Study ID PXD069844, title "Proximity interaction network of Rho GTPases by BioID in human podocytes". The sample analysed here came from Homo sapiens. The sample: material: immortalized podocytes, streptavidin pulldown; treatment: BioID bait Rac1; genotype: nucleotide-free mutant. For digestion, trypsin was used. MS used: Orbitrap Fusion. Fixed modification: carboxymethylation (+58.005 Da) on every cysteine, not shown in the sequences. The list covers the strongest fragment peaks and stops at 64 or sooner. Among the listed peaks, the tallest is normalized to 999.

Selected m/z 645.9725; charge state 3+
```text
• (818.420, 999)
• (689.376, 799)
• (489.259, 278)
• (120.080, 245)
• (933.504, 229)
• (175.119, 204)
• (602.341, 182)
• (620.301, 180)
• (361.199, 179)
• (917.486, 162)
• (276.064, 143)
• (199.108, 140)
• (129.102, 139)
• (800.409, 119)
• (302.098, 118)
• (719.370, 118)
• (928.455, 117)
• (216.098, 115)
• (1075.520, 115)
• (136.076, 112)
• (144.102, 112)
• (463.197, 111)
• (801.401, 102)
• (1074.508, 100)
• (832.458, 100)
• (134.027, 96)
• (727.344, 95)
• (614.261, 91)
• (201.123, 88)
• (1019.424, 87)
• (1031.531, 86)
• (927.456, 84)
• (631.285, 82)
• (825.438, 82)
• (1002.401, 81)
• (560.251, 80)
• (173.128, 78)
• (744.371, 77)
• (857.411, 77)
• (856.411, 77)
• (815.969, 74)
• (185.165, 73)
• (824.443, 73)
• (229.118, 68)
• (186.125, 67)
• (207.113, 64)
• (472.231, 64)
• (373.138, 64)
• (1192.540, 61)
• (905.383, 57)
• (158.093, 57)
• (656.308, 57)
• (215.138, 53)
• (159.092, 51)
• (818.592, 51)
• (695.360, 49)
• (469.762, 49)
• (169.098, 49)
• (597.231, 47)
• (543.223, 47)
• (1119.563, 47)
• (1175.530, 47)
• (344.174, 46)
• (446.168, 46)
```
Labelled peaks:
m/z 175.119: y1 +R
m/z 361.199: y2 +W
m/z 489.259: y3 +Q
m/z 602.341: y4 +I
m/z 689.376: y5 +S
m/z 818.420: y6 +E
m/z 917.486: y7 +V
m/z 1031.531: y8 +N
m/z 1192.540: y9 +C
m/z 463.197: b4
m/z 560.251: b5 +P
m/z 631.285: b6 +A
m/z 744.371: b7 +L
m/z 905.383: b8 +C
m/z 1019.424: b9 +N
m/z 158.093: y1-NH3
m/z 344.174: y2-NH3
m/z 472.231: y3-NH3
m/z 800.409: y6-H2O
m/z 801.401: y6-NH3
m/z 1175.530: y9-NH3
m/z 446.168: b4-NH3
m/z 543.223: b5-NH3
m/z 614.261: b6-NH3
m/z 727.344: b7-NH3
m/z 1002.401: b9-NH3
m/z 207.113: a2
m/z 169.098: internal PA
m/z 173.128: internal SI-CO
m/z 201.123: internal SI
m/z 229.118: internal VE
m/z 276.064: internal CN
m/z 656.308: internal PALCNV
m/z 120.080: imm. F
m/z 159.092: imm. W
Best match: FSNNPALCNVESIQWR (confident)
PTMs: only the fixed ones
Elemental formula: C84H126N24O27S
Bond coverage: 12 of 15
From protein: Epidermal growth factor receptor (EGFR, P00533)
Protein positions: 150-165
Stretches of unproven order: F1-N4